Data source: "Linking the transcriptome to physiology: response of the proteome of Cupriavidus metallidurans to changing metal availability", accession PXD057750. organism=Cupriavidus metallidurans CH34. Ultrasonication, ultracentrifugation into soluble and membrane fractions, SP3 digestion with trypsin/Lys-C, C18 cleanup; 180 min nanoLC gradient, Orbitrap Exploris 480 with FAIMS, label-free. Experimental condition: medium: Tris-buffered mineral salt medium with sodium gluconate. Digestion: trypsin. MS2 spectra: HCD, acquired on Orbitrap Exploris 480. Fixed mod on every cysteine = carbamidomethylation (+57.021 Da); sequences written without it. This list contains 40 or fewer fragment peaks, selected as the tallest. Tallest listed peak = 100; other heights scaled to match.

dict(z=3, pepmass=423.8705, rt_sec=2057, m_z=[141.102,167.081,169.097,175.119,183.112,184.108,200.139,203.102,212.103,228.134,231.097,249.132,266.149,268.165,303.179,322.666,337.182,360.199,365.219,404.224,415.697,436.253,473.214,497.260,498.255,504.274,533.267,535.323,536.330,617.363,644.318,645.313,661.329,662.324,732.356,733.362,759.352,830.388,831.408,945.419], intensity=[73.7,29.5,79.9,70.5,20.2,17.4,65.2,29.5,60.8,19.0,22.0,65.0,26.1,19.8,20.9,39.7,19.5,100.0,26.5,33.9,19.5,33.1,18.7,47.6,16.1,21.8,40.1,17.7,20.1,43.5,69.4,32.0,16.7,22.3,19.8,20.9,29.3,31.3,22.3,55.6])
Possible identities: {"PNLDADFHGQR": 0.99}
Formula: C54H80N18O18
Explained intensity: 51%
Cleavages seen: 9 of 10
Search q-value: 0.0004
Source protein: Phosphoribosylformylglycinamidine cyclo-ligase (purM, Q1LJ92)
Protein's organism: Cupriavidus metallidurans
Order taken from the database: P1-N2
Interpreted peaks: 175.119 [y1], 184.108 [a2], 200.139 [internal-NL-CO], 212.103 [b2], 228.134 [internal-NL], 249.132 [y4^2], 303.179 [y2], 322.666 [y5^2], 360.199 [y3], 415.697 [y7^2], 473.214 [y8^2], 497.260 [y4], 644.318 [y5], 759.352 [y6], 830.388 [y7], 945.419 [y8]